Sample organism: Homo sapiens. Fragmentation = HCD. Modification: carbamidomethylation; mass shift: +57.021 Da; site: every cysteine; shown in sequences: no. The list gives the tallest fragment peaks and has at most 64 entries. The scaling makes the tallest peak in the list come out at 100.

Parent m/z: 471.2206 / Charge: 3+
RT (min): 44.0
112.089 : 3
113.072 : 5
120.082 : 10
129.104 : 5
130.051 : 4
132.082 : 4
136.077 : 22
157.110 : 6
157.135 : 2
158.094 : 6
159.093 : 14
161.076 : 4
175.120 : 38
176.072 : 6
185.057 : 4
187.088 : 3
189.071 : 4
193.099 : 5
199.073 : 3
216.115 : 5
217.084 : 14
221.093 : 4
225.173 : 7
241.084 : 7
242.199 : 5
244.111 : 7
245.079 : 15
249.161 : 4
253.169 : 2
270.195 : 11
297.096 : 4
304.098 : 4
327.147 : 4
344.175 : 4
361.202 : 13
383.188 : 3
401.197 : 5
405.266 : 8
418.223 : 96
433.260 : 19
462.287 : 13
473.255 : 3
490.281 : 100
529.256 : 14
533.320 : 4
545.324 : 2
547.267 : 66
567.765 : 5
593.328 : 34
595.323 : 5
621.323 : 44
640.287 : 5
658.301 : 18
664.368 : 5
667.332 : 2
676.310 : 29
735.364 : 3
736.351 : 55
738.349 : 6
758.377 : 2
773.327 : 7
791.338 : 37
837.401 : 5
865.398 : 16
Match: RLYGMN(+0.98)EEGWR
Conf.: confident, 99%
Lower-ranked matches: none
Chemical formula: C61H90N18O19S | Monoisotopic mass: 1410.6350 Da | Matched intensity: 87% | Cleavages seen: 9 of 10 | Protein match: Procathepsin L (CTSL, P07711) | Species: Homo sapiens | Observed mass: 1410.640 Da
Ions assigned: 112.089 [immonium R-NH3], 136.077 [immonium Y], 157.110 [y(1)-H2O], 158.094 [y(1)-NH3], 159.093 [immonium W], 161.076 [internal-GM-CO], 175.120 [y(1)], 189.071 [internal-GM], 193.099 [internal-YG-CO], 216.115 [internal-GW-CO], 217.084 [internal-N(+0.98)E-CO], 221.093 [internal-YG], 242.199 [a(2)], 244.111 [internal-GW], 245.079 [internal-N(+0.98)E], 253.169 [b(2)-NH3], 270.195 [b(2)], 304.098 [internal-GMN(+0.98)], 344.175 [y(2)-NH3], 361.202 [y(2)], 401.197 [y(3)-NH3], 405.266 [a(3)], 418.223 [y(3)], 433.260 [b(3)], 462.287 [a(4)], 473.255 [b(4)-NH3], 490.281 [b(4)], 529.256 [y(4)-H2O], 547.267 [y(4)], 593.328 [a(5)], 621.323 [b(5)], 658.301 [y(5)-H2O], 676.310 [y(5)], 736.351 [b(6)], 773.327 [y(6)-H2O], 791.338 [y(6)], 837.401 [a(7)], 865.398 [b(7)]